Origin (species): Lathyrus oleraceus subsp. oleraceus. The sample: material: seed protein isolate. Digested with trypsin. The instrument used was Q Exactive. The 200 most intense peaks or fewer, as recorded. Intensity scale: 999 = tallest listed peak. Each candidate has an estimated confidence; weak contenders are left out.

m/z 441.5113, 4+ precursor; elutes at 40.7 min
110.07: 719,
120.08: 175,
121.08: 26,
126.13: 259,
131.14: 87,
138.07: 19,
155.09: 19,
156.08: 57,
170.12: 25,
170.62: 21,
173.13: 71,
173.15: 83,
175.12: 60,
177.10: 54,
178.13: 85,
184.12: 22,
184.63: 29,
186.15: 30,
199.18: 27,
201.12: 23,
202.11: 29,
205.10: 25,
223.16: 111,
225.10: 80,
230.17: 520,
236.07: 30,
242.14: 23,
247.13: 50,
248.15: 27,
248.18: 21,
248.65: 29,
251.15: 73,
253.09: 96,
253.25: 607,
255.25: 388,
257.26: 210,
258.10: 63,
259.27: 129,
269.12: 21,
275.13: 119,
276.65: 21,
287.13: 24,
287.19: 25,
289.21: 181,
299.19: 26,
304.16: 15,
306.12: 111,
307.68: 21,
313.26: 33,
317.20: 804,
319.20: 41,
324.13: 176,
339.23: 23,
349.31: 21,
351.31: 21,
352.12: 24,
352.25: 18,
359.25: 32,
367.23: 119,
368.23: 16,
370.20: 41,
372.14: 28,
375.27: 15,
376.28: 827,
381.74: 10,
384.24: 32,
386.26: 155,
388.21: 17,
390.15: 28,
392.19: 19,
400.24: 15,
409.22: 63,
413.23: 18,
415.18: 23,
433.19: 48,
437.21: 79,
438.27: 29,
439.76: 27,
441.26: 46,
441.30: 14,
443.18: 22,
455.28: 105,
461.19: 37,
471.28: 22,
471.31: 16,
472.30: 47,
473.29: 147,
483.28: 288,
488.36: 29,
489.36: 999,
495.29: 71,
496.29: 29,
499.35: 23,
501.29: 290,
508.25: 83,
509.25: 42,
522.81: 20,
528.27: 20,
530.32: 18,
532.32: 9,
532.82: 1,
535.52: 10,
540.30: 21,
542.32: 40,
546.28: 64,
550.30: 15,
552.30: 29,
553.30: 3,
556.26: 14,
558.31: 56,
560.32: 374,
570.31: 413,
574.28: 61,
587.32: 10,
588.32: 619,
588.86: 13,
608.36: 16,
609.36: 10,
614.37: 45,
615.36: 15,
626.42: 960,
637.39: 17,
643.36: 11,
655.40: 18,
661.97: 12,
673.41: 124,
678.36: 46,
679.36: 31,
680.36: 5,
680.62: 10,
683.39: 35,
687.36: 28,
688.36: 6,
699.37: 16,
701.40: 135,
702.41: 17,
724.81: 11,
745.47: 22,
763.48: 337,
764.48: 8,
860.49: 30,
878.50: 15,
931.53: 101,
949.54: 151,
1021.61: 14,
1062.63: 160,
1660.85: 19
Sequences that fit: {"[+229.1629]-SPSSLLADHHIK[+229.1629]": "almost certain, 99%"}
Theoretical neutral mass: 1762.0143 Da | Bonds covered: 10 of 11 | Precursor neutral mass: 1762.016 Da
Ions assigned:
- imm. H, 110.07
- tag reporter, 126.13
- tag reporter, 131.14
- internal SL-CO, 173.13
- internal SL, 201.12
- internal HI-CO, 223.16
- internal DH-CO, 225.10
- intact tag, 230.17
- internal HH-CO, 247.13
- internal HI, 251.15
- internal DH, 253.09
- internal HH, 275.13
- a1, 289.21
- b1, 317.20
- internal ADH, 324.13
- y1-NH3, 359.25
- y1, 376.28
- a2, 386.26
- internal HHI, 388.21
- internal DHH, 390.15
- internal LADH, 437.21
- y5 2+, 439.76
- internal ADHH, 461.19
- a3, 473.29
- b3-H2O, 483.28
- y2, 489.36
- b3, 501.29
- y7-H2O 2+, 522.81
- a4, 560.32
- b4-H2O, 570.31
- b4, 588.32
- y3, 626.42
- a5, 673.41
- b5-H2O, 683.39
- b5, 701.40
- b5 M+1, 702.41
- y4-H2O, 745.47
- y4, 763.48
- y4 M+1, 764.48
- y5-H2O, 860.49
- y5, 878.50
- y6-H2O, 931.53
- y6, 949.54
- y7, 1062.63